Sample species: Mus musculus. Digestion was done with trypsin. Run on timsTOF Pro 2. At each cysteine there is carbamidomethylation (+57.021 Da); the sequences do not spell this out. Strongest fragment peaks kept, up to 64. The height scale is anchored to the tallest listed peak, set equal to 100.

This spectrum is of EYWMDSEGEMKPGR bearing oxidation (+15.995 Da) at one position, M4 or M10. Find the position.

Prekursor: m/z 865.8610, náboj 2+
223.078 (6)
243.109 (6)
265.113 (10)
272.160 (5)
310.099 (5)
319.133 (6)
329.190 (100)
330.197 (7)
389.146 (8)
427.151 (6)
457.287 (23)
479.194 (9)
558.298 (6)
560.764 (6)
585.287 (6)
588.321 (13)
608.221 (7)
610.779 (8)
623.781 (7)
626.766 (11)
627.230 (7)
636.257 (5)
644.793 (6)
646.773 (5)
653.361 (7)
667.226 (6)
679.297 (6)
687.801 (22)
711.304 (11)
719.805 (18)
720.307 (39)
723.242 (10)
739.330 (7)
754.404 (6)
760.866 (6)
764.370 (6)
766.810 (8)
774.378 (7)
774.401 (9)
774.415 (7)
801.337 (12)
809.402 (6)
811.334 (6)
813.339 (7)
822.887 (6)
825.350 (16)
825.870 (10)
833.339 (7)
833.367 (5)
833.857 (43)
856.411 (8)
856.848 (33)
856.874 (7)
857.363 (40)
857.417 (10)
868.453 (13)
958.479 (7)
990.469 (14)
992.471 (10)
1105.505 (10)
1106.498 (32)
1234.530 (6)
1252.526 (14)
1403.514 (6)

Supporting ion data: y5+ at 588.321, y9+ at 990.469 and y10+ at 1105.505. Fit: M4, not M10. Modified at M4: EYWM(+15.99)DSEGEMKPGR.

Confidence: almost certain, 99%
Labelled peaks: y3+ = 329.190, y4+ = 457.287, b3+ = 479.194, y5+ = 588.321, b4-H2O+ = 608.221, y11++ = 626.766, y12-NH3++ = 711.304, y12++ = 719.805, b5-H2O+ = 723.242, y7+ = 774.401, y13++ = 801.337, parent-CH4SO++ = 833.857, parent-H2O++ = 856.848, parent-NH3++ = 857.363, y9+ = 990.469, y10+ = 1105.505, y11-H2O+ = 1234.530, y11+ = 1252.526